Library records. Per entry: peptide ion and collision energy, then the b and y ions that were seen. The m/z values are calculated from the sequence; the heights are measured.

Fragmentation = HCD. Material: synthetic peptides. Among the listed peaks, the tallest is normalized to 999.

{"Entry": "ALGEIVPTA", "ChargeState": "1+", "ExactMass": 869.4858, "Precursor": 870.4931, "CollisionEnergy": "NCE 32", "mz": [185.128, 191.103, 242.150, 288.155, 371.193, 387.224, 484.277, 583.345, 781.445], "relInt": [172, 100, 89, 731, 999, 230, 480, 177, 52], "annotation": ["b2", "y2", "b3", "y3", "b4", "y4", "b5", "b6", "b8"]}

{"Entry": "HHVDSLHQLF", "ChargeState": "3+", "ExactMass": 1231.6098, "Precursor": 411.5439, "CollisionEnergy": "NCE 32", "mz": [138.066, 166.086, 245.114, 275.125, 279.170, 288.630, 345.172, 374.194, 413.701, 477.731, 489.220, 534.273, 544.288, 576.253, 657.372, 689.337, 826.395], "relInt": [26, 999, 104, 376, 24, 22, 50, 49, 293, 214, 62, 36, 14, 48, 31, 339, 118], "annotation": ["b2^2+", "y1", "b4^2+", "b2", "y2", "b5^2+", "b6^2+", "b3", "b7^2+", "b8^2+", "b4", "b9^2+", "y4", "b5", "y5", "b6", "b7"]}

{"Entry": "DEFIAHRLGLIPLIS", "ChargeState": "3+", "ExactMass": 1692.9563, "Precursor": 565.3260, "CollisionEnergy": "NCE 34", "mz": [106.050, 110.071, 219.134, 245.077, 392.145, 505.229, 520.270, 576.812, 633.354, 681.880, 738.422, 794.964, 1152.616, 1265.700], "relInt": [283, 27, 131, 106, 106, 28, 176, 438, 999, 370, 470, 28, 46, 75], "annotation": ["y1", "H immonium", "y2", "b2", "b3", "b4", "b9^2+", "b10^2+", "b11^2+", "b12^2+", "b13^2+", "b14^2+", "b10", "b11"]}

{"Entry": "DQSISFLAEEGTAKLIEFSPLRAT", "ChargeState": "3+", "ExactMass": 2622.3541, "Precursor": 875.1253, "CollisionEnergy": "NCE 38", "mz": [244.093, 331.125, 557.341, 644.373, 791.441, 916.991, 920.484, 1033.568, 1146.652, 1274.747, 1345.784, 1503.853], "relInt": [999, 427, 247, 288, 424, 114, 513, 554, 457, 188, 129, 107], "annotation": ["b2", "b3", "y5", "y6", "y7", "y17^2+", "y8", "y9", "y10", "y11", "y12", "y14"]}

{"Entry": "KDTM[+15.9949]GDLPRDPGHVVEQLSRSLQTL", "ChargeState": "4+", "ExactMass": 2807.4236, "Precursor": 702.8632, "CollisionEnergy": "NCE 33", "mz": [132.102, 233.150, 244.129, 345.177, 361.208, 479.558, 512.581, 545.603, 573.266, 588.618, 631.304, 650.304, 664.261, 668.998, 718.833, 750.043, 768.367, 779.053, 804.457, 816.748, 817.901, 832.460, 859.434, 882.423, 917.541, 946.452, 1045.600, 1145.526, 1174.643, 1273.711], "relInt": [325, 599, 109, 25, 43, 739, 284, 139, 474, 220, 146, 674, 203, 43, 999, 64, 273, 56, 369, 185, 61, 87, 283, 90, 266, 65, 226, 112, 355, 168], "annotation": ["y1", "y2", "b2", "b3", "y3", "b13^3+", "b14^3+", "b15^3+", "b10^2+", "b16^3+", "b17^3+", "b12^2+", "b6", "b18^3+", "b13^2+", "b20^3+", "b14^2+", "b21^3+", "y7", "b22^3+", "b15^2+", "y15^2+", "b23^3+", "b16^2+", "y8", "b17^2+", "y9", "b10", "y10", "y11"]}

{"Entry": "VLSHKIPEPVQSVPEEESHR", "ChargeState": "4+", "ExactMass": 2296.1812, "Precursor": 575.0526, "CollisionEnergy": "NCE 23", "mz": [175.119, 200.109, 213.160, 264.630, 300.192, 329.151, 339.719, 388.245, 399.210, 410.240, 437.251, 439.250, 442.199, 452.766, 465.228, 491.733, 501.293, 528.253, 535.249, 540.594, 550.827, 565.346, 578.288, 599.278, 614.856, 648.813, 657.295, 658.372, 666.673, 678.430, 695.684, 697.339, 707.906, 733.378, 786.338, 810.387, 820.954, 883.390, 904.525, 1100.646], "relInt": [15, 8, 102, 7, 8, 30, 44, 11, 54, 44, 9, 53, 999, 177, 244, 13, 59, 69, 42, 111, 139, 14, 10, 118, 150, 27, 92, 426, 25, 105, 282, 274, 339, 43, 44, 56, 46, 652, 102, 12], "annotation": ["y1", "y3^2+", "b2", "y4^2+", "b3", "y5^2+", "b6^2+", "b7^2+", "y3", "b11^3+", "b4", "b12^3+", "y7^2+", "b8^2+", "y12^3+", "y8^2+", "b9^2+", "y4", "y9^2+", "y14^3+", "b10^2+", "b5", "y15^3+", "y10^2+", "b11^2+", "y11^2+", "y5", "b12^2+", "y17^3+", "b6", "y18^3+", "y12^2+", "b13^2+", "y19^3+", "y6", "y14^2+", "b15^2+", "y7", "b8", "b10"]}

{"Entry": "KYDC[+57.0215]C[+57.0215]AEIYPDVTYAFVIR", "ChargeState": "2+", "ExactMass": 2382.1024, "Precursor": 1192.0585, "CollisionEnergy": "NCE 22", "mz": [175.119, 288.203, 292.166, 387.271, 407.193, 534.340, 605.377, 727.254, 768.440, 798.291, 869.488, 927.333, 968.556, 1040.418, 1046.479, 1128.011, 1180.636, 1203.481, 1343.699, 1415.561, 1456.783, 1514.629, 1585.826, 1656.863, 1778.740, 1976.924, 1996.846], "relInt": [98, 27, 29, 43, 177, 43, 36, 63, 42, 144, 78, 235, 233, 630, 27, 38, 999, 690, 761, 110, 168, 57, 83, 65, 30, 87, 44], "annotation": ["y1", "y2", "b2", "y3", "b3", "y4", "y5", "b5", "y6", "b6", "y7", "b7", "y8", "b8", "y17^2+", "y18^2+", "y10", "b9", "y11", "b11", "y12", "b12", "y13", "y14", "b14", "y16", "b16"]}

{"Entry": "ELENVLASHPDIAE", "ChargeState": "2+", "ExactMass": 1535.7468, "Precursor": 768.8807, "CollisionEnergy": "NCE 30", "mz": [148.060, 219.098, 243.134, 332.182, 372.177, 486.219, 544.261, 585.288, 603.293, 681.320, 698.372, 769.409, 839.389, 952.473, 993.500, 1051.542, 1165.585, 1205.580, 1294.627, 1318.664, 1389.701], "relInt": [276, 261, 330, 28, 123, 156, 464, 258, 36, 179, 39, 228, 567, 999, 22, 165, 250, 45, 174, 49, 28], "annotation": ["y1", "y2", "b2", "y3", "b3", "b4", "y5", "b5", "b11^2+", "y6", "b6", "b7", "y8", "y9", "b9", "y10", "y11", "b11", "y12", "b12", "b13"]}

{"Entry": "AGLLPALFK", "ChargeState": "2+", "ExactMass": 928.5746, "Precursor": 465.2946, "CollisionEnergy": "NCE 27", "mz": [129.066, 147.113, 242.150, 288.181, 294.181, 344.723, 355.234, 407.265, 429.776, 452.287, 478.302, 523.324, 575.355, 636.408, 688.439, 783.476, 801.523, 858.545], "relInt": [22, 20, 546, 78, 83, 41, 72, 49, 2, 6, 27, 6, 999, 6, 248, 2, 44, 67], "annotation": ["b2", "y1", "b3", "y5^2+", "y2", "y6^2+", "b4", "y3", "y8^2+", "b5", "y4", "b6", "y5", "b7", "y6", "b8", "y7", "y8"]}

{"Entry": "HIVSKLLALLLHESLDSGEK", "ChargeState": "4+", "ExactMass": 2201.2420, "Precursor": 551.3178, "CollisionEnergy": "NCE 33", "mz": [147.113, 251.150, 339.719, 350.219, 396.261, 420.209, 437.251, 446.959, 488.321, 501.230, 535.236, 544.863, 557.772, 565.346, 648.320, 670.856, 678.430, 706.375, 735.352, 762.917, 819.459, 864.395, 1001.453, 1114.537], "relInt": [270, 505, 158, 138, 280, 244, 157, 159, 127, 342, 171, 166, 215, 355, 154, 327, 187, 999, 304, 525, 192, 370, 280, 151], "annotation": ["y1", "b2", "b6^2+", "b3", "b7^2+", "y4", "b4", "b12^3+", "b9^2+", "y9^2+", "y5", "b10^2+", "y10^2+", "b5", "y6", "y12^2+", "b6", "y13^2+", "y7", "y14^2+", "y15^2+", "y8", "y9", "y10"]}

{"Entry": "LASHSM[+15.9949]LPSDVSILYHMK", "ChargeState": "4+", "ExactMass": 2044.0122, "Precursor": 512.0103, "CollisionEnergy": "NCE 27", "mz": [147.113, 185.128, 278.153, 322.147, 346.183, 378.689, 402.725, 415.212, 430.557, 446.241, 496.251, 528.245, 577.779, 578.276, 596.805, 620.971, 621.295, 643.287, 644.650, 645.332, 691.360, 701.874, 756.371, 804.444, 891.476, 1055.483], "relInt": [283, 213, 99, 97, 154, 76, 92, 277, 211, 89, 52, 442, 77, 571, 60, 87, 362, 462, 412, 999, 906, 75, 297, 271, 519, 89], "annotation": ["y1", "b2", "y2", "b6^2+", "y5^2+", "b7^2+", "y6^2+", "y3", "y11^3+", "y7^2+", "b5", "b10^2+", "b11^2+", "y4", "y10^2+", "y16^3+", "b12^2+", "b6", "y17^3+", "y11^2+", "y5", "y12^2+", "b7", "y6", "y7", "b10"]}